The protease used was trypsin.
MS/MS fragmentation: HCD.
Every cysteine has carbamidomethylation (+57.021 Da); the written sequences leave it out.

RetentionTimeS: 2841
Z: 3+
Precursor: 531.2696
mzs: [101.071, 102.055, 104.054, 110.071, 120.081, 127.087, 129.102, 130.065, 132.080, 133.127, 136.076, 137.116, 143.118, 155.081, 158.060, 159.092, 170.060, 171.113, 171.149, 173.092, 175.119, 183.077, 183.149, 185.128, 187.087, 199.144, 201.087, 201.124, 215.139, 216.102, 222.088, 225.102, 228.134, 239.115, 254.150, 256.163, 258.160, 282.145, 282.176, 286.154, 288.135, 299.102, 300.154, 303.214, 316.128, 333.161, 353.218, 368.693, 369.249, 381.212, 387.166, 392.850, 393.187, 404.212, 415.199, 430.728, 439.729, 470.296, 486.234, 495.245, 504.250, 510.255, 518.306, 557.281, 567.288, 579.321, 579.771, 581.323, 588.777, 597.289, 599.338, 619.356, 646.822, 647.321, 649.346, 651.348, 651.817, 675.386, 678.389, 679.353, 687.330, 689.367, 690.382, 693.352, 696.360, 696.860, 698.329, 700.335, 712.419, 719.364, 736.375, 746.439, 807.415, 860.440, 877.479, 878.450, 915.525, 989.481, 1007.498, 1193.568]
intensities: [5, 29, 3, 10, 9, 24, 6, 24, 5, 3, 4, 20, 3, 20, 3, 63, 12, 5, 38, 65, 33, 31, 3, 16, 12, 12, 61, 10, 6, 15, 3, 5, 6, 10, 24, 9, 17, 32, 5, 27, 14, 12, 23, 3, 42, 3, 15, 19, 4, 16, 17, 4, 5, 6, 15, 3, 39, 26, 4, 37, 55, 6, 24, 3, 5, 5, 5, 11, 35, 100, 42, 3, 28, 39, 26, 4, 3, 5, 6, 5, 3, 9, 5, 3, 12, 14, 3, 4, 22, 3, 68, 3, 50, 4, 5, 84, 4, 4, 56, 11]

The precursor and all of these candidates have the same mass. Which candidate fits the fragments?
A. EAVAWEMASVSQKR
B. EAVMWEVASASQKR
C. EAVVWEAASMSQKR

Choice C, EAVVWEAASMSQKR.

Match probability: 99%
What each peak is: 101.071 = immonium Q; 102.055 = a1; 104.054 = immonium M; 143.118 = internal-AV-CO; 159.092 = immonium W; 171.113 = internal-AV; 171.149 = internal-VV-CO; 173.092 = a2; 175.119 = y1; 183.077 = b2-H2O; 199.144 = internal-VV; 201.087 = b2; 258.160 = internal-VW-CO; 282.145 = b3-H2O; 286.154 = internal-VW; 288.135 = internal-WE-CO; 300.154 = b3; 303.214 = y2; 316.128 = internal-WE; 368.693 = y6^2; 381.212 = b4-H2O; 387.166 = internal-WEA; 404.212 = y7^2; 415.199 = internal-VWE; 430.728 = y8-H2O^2; 439.729 = y8^2; 486.234 = internal-VWEA; 495.245 = y9-H2O^2; 504.250 = y9^2; 518.306 = y4; 567.288 = b5-H2O; 588.777 = y10-NH3^2; 597.289 = y10^2; 646.822 = y11^2; 647.321 = y11^2 iso1; 649.346 = y5; 696.360 = y12^2; 696.860 = y12^2 iso1; 700.335 = b13-H2O^2; 736.375 = y6; 807.415 = y7; 860.440 = y8-H2O; 878.450 = y8; 989.481 = y9-H2O; 1007.498 = y9; 1193.568 = y10